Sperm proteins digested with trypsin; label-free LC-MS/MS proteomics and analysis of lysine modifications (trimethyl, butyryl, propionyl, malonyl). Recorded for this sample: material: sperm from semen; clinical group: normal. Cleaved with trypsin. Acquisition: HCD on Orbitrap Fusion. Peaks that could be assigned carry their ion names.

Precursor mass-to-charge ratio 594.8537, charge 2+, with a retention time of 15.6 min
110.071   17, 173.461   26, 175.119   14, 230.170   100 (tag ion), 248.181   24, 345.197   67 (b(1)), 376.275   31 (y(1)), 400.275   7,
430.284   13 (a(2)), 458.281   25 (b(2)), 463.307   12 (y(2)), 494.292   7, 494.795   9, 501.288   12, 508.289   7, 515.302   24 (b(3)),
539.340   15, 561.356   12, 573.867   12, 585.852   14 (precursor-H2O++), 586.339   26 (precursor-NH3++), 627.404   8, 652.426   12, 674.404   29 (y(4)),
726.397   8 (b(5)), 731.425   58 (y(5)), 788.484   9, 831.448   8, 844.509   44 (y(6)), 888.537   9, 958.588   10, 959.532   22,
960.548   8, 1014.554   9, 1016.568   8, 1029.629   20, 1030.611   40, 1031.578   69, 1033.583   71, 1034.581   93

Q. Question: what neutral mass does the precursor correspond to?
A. Evaluating 2 × (m/z − 1.00728) gives 1187.693 Da.

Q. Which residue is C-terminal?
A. Lysine, i.e. K.

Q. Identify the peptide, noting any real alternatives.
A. (tmt)-DLGPNSK(tmt)
Match probability: 99%

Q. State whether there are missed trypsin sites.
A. Missed cleavages: none.